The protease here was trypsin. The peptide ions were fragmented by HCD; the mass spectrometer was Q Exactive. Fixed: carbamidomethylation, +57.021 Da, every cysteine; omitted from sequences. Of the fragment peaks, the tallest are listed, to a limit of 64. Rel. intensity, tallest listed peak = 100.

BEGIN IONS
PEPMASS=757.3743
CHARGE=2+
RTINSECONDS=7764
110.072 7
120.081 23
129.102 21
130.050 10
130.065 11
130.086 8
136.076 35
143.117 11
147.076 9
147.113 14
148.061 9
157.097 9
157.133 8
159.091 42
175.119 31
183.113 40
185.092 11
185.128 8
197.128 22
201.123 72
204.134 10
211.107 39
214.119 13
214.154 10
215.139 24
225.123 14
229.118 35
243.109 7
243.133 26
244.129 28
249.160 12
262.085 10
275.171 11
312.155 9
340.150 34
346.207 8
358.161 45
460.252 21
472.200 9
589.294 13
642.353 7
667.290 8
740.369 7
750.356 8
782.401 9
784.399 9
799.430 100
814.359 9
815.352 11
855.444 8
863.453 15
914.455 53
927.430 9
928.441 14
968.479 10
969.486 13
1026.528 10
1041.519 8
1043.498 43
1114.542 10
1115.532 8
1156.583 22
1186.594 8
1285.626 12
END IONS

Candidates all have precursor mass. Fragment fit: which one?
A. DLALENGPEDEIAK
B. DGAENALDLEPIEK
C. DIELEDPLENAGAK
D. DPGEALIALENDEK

Best fit: C
Series b and y, matched ions: 3 for A, 1 for B, 12 for C and 1 for D.

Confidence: secure
What each peak is: 129.10 is y1-H2O; 130.09 is y1-NH3; 147.11 is y1; 201.12 is a2; 211.11 is b2-H2O; 215.14 is internal IE-CO; 225.12 is internal IE-H2O; 229.12 is b2; 243.11 is internal NAG; 243.13 is internal IE; 275.17 is y3; 340.15 is b3-H2O; 346.21 is y4; 358.16 is b3; 460.25 is y5; 589.29 is y6; 782.40 is y8-NH3; 799.43 is y8; 914.46 is y9; 1043.50 is y10; 1156.58 is y11; 1285.63 is y12